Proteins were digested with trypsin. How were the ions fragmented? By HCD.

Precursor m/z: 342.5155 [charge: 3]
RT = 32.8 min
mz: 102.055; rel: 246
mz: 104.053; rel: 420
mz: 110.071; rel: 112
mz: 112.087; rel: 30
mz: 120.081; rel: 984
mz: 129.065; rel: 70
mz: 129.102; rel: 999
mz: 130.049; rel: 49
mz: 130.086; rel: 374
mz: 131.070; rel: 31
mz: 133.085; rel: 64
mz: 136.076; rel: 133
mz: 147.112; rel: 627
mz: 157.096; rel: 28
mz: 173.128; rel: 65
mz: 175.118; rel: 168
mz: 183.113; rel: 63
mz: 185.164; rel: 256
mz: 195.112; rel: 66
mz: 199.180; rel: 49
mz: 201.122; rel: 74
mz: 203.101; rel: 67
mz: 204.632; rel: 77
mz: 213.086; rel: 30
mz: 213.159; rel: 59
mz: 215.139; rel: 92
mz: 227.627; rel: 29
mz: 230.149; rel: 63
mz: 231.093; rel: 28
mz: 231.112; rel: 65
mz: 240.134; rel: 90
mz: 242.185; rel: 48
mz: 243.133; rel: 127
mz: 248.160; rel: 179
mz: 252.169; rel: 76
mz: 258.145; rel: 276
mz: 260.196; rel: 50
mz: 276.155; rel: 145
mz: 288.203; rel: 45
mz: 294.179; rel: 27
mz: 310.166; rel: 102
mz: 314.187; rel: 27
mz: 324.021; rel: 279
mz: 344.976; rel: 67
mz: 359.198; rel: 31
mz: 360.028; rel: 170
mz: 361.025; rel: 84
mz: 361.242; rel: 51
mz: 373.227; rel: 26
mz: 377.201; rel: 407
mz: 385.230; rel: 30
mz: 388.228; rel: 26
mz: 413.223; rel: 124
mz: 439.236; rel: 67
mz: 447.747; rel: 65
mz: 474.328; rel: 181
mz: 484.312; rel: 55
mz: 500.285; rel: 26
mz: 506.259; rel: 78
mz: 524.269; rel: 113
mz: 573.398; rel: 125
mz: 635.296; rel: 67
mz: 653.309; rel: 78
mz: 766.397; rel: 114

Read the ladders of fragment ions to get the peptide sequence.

Converting the precursor at m/z 342.5155 (3+) to neutral mass gives 1024.525 Da.

y-ion series, C-terminus onward, starting at 19.018 (water plus a proton):
y1 147.112: +128.094 = K
y2 276.155: +129.043 = E
y3 377.201: +101.046 = T
y4 524.269: +147.068 = F
y5 653.309: +129.040 = E
y6 766.397: +113.088 = L/I
Interval from the last y ion to the full peptide (MH+): 259.13 = a gap that may be K + M (this step gives no order)

Sequence with mass gaps: [259.13]LEFTEK. Mass does not tell L from I, so L stands for either.

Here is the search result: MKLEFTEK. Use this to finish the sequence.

The gap of 259.13 is MK, calculated 259.135.
The whole peptide comes to 1024.526 Da, against 1024.525 measured.

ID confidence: almost certain
Ions assigned: 129.102 -> y1-H2O, 120.081 -> immonium F, 147.112 -> y1, 104.053 -> immonium M, 377.201 -> y3, 130.086 -> y1-NH3, 258.145 -> y2-H2O, 102.055 -> immonium E, 276.155 -> y2, 243.133 -> int. LE, 766.397 -> y6, 524.269 -> y4, 215.139 -> int. LE-CO, 653.309 -> y5, 506.259 -> y4-H2O, 635.296 -> y5-H2O, 439.236 -> y7-NH3²⁺, 447.747 -> y7²⁺, 242.185 -> int. KL, 373.227 -> b3